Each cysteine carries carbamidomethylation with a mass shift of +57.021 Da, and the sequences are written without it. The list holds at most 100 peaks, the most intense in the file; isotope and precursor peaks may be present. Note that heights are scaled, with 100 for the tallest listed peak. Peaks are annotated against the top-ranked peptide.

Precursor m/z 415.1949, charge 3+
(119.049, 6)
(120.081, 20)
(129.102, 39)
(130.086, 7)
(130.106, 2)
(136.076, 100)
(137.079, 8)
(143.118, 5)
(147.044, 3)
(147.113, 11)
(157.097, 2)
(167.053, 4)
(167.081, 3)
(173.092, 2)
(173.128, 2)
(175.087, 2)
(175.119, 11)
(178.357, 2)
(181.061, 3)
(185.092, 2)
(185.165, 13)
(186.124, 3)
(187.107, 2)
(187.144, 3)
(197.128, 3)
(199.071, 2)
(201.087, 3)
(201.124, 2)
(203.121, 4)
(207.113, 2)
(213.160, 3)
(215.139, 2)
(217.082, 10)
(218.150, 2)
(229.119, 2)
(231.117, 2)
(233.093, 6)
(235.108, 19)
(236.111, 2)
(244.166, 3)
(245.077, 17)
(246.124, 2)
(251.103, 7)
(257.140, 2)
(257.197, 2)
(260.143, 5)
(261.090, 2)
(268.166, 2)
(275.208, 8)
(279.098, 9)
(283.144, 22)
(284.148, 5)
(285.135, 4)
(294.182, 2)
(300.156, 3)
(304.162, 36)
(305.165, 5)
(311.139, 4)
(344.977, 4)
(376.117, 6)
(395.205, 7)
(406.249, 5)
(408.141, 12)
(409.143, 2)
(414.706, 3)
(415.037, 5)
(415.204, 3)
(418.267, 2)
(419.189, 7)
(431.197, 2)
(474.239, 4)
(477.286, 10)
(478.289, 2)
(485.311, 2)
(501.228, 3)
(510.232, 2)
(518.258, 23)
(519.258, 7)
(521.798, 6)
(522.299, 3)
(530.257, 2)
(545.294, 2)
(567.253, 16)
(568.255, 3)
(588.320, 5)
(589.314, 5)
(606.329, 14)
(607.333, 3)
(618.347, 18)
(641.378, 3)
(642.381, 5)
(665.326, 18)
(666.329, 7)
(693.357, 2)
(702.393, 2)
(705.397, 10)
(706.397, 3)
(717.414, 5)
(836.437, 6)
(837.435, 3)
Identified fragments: 147.113 [y1 +K], 275.208 [y2 +K], 406.249 [y3 +M], 477.286 [y4 +A], 606.329 [y5 +E], 705.397 [y6 +V], 836.437 [y7 +M], 279.098 [b2 +YD], 408.141 [b3 +E], 129.102 [y1-18], 130.086 [y1-17], 257.197 [y2-18], 588.320 [y5-18], 474.239 [y8-18^2], 261.090 [b2-18], 251.103 [a2], 300.156 [int. VEA], 376.117 [int. DEM], 431.197 [int. MVEA], 136.076 [imm. Y], 130.106 [y1-18 isotope], 137.079 [imm. Y isotope], 409.143 [b3 isotope], 478.289 [y4 isotope], 607.333 [y5 isotope], 706.397 [y6 isotope], 837.435 [y7 isotope]
Top hit: YDEMVEAMKK
Reliability: 99%
Alternatives: none
Chemical formula: C53H86N12O18S2; Precursor error: +0.3 ppm; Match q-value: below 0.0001; Neutral mass: 1242.563 Da; Order not fixed by the main ion series: Y1-D2

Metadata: Species of origin: Arabidopsis thaliana. The sample: material: whole seedlings; time: 11 days old. Proteolysis: trypsin. The peptide ions were fragmented by HCD; the mass spectrometer was Orbitrap Fusion Lumos.